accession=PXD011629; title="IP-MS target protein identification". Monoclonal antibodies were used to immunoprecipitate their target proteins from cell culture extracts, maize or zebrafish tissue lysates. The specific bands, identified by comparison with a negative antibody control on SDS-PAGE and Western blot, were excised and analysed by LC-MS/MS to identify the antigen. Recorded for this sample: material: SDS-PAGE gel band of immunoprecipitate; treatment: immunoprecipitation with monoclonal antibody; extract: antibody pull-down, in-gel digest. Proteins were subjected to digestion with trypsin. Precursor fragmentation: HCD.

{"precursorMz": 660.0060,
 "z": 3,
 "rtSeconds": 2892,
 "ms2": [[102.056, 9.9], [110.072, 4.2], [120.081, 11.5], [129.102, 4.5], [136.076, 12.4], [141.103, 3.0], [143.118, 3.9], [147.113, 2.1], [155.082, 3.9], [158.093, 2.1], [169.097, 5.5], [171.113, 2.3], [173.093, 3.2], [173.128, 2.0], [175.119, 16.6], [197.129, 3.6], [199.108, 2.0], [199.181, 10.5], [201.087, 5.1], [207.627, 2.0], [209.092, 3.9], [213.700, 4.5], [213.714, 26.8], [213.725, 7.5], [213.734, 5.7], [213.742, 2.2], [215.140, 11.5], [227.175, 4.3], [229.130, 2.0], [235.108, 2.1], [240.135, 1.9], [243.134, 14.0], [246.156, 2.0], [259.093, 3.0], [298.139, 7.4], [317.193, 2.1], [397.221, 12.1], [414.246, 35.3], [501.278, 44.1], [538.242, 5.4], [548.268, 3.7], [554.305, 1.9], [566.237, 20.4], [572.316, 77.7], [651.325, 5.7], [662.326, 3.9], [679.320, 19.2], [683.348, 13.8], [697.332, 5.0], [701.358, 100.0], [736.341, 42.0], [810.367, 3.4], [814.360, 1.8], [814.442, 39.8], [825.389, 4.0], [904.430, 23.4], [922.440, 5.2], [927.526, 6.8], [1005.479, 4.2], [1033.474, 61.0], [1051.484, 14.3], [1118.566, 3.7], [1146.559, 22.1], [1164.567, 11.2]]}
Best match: EPYGHLGPAELLEASPAAR
Estimated confidence: very high, 99%
Molecular formula: C88H136N24O28 | Bonds covered: 11 of 18 | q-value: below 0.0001 | Protein's organism: Homo sapiens | Neutral mass: 1976.996 Da | Stretches of unproven order: E1-L6, G7-A9
Fragment annotation: a1+ (102.06); imm H (110.07); imm Y (136.08); int PA-CO (141.10); int LG-CO (143.12); int GP (155.08); y1-NH3+ (158.09); int PA (169.10); int LG (171.11); int AE-CO (173.09); y1+ (175.12); a2+ (199.11); int LL-CO (199.18); int AE (201.09); y4++ (207.63); b2-H2O+ (209.09); int EL-CO (215.14); int LL (227.18); y2-NH3+ (229.13); int PAA (240.14); int EL (243.13); y2+ (246.16); int PAE (298.14); y3+ (317.19); y4-NH3+ (397.22); y4+ (414.25); y5+ (501.28); y6-H2O+ (554.31); b5-H2O+ (566.24); y6+ (572.32); b6-H2O+ (679.32); y7-H2O+ (683.35); b6+ (697.33); y7+ (701.36); b7-H2O+ (736.34); y8+ (814.44); b9-H2O+ (904.43); b9+ (922.44); y9+ (927.53); b10-H2O+ (1033.47); b10+ (1051.48); b11-H2O+ (1146.56); b11+ (1164.57)